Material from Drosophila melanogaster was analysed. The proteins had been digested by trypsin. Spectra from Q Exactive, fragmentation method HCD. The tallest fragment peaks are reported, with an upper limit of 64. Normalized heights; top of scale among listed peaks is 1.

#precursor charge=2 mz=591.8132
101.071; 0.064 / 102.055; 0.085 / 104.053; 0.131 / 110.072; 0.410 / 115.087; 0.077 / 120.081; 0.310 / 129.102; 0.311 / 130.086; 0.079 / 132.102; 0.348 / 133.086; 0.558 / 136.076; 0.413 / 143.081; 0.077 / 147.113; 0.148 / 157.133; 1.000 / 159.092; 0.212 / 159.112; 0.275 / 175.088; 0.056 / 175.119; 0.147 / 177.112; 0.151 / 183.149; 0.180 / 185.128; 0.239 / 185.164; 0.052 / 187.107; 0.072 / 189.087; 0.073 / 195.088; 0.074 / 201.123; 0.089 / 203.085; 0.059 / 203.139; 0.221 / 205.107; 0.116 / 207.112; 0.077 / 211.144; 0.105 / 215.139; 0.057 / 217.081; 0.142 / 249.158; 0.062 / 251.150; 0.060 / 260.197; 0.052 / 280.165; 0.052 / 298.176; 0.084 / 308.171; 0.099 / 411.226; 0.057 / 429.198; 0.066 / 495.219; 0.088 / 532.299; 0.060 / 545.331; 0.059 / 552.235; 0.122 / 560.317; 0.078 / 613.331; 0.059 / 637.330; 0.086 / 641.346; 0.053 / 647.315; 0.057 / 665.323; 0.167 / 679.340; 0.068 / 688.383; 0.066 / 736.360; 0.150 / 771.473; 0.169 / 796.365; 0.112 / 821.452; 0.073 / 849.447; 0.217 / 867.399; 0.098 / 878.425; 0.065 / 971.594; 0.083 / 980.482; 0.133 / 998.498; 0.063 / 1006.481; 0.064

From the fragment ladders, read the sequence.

The precursor at m/z 591.8132, charge 2+, has a neutral mass of 1181.612 Da.

The y series goes from the C-terminus, and its starting value is water plus a proton (19.018):
y1 132.102: +113.084 = L/I
y2 203.139: +71.037 = A
y 641.346: +438.207 = an unread stretch
y 998.498: +357.152 = an unread stretch
Spacing between the final y ion and MH+: 184.12 = perhaps A + L/I (order unknown)

b ladder from the N-terminus, baseline proton = 1.007:
b2 185.128: +184.121 = perhaps A + L/I (order unknown)
b4 429.198: +244.070 = perhaps D + E, or M(+15.99) + P (order unknown)
b6 679.340: +250.142 = perhaps H + L/I (order unknown)
b7 736.360: +57.020 = G
b8 849.447: +113.087 = L/I
b9 980.482: +131.035 = M
From: last b ion; to: whole peptide (MH+ - H2O); difference: 184.13 = perhaps A + L/I (order unknown)

b 429.198 plus y 641.346 differs from the neutral mass plus two protons by 113.08 = L/I
b 679.340 plus y 641.346 differs from the neutral mass plus two protons by 137.06 = H

That gives {184.121}{244.070}LHGLMAL; these steps do not settle the rest. L = Leu or Ile.

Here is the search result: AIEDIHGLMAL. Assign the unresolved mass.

AI weighs 184.121, for the gap of 184.121.
ED weighs 244.070, for the gap of 244.070.
Total: 1181.611 Da calculated, 1181.612 Da from the precursor.

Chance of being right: 99%
Peak identities: 132.102 y1 | 203.139 y2 | 641.346 y6 | 998.498 y9 | 185.128 b2 | 429.198 b4 | 679.340 b6 | 736.360 b7 | 849.447 b8 | 980.482 b9 | 157.133 a2 | 821.452 a8 | 308.171 internal IHG | 495.219 internal EDIH | 102.055 Imm-E | 104.053 Imm-M | 110.072 Imm-H